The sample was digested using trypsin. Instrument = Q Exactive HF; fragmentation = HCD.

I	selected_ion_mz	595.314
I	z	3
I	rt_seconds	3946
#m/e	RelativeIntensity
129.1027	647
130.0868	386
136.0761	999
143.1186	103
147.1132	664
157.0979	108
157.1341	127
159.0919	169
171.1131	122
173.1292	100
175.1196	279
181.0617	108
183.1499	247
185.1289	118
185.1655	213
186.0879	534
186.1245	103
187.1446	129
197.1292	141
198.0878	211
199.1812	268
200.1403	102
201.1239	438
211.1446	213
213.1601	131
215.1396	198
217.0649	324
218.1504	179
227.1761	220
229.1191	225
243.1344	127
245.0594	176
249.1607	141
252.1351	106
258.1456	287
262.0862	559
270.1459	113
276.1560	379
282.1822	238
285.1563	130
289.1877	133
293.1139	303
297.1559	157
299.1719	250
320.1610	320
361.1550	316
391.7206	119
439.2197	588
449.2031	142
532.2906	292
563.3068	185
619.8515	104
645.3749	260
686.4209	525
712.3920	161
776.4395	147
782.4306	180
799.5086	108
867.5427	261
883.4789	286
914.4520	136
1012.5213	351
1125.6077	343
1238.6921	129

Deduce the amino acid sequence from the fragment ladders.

The neutral mass is 1782.920 Da for the 3+ precursor at m/z 595.314.

y series, C-terminal end first, starting from the mass of water plus a proton (19.018):
y1 147.1132: +128.0954 = K
y2 218.1504: +71.0372 = A
y3 289.1877: +71.0373 = A
y5 532.2906: +243.1029 = a mass that would fit D + K, or D + Q, or E + N, or G + W
y6 645.3749: +113.0843 = L/I
y7 782.4306: +137.0557 = H
y8 883.4789: +101.0483 = T
y9 1012.5213: +129.0424 = E
y10 1125.6077: +113.0864 = L/I
y11 1238.6921: +113.0844 = L/I
The gap from the last y ion to the whole peptide (MH+) is 545.24, which corresponds to a gap of unknown composition

b ions read from the N-terminal end; the starting point is a proton (1.007):
b2 262.0862: +261.0789 = a mass that would fit M(+15.99) + N
b3 361.1550: +99.0688 = V

Across the two ladders, b 361.1550 to the complement of y 1238.6921: 185.09 = a mass that would fit A + N, or G + Q

These singly charged ions give only part of the sequence: {261.0789}V{185.09}LLETHL{243.1029}AAK. L = Leu or Ile.

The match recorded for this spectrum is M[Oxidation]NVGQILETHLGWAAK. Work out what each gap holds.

- M[Oxidation]N: calculated 261.078, observed 261.0789
- GQ: calculated 185.080, observed 185.09
- GW: calculated 243.101, observed 243.1029
Peptide mass: 1782.909 Da (calculated).

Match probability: 0.99
Annotation: 147.1132 -> y1, 129.1027 -> y1-H2O, 262.0862 -> b2, 201.1239 -> y2-NH3, 130.0868 -> y1-NH3, 1012.5213 -> y9, 1125.6077 -> y10, 361.1550 -> b3, 532.2906 -> y5, 883.4789 -> y8, 645.3749 -> y6, 299.1719 -> GQI internal, 198.0878 -> b2-CH4SO, 563.3068 -> y10²⁺, 782.4306 -> y7, 218.1504 -> y2, 245.0594 -> b2-NH3, 159.0919 -> imm W, 712.3920 -> y13²⁺, 297.1559 -> b3-CH4SO, 289.1877 -> y3, 285.1563 -> VGQ internal, 1238.6921 -> y11, 391.7206 -> y7²⁺, 619.8515 -> y11²⁺, 200.1403 -> y2-H2O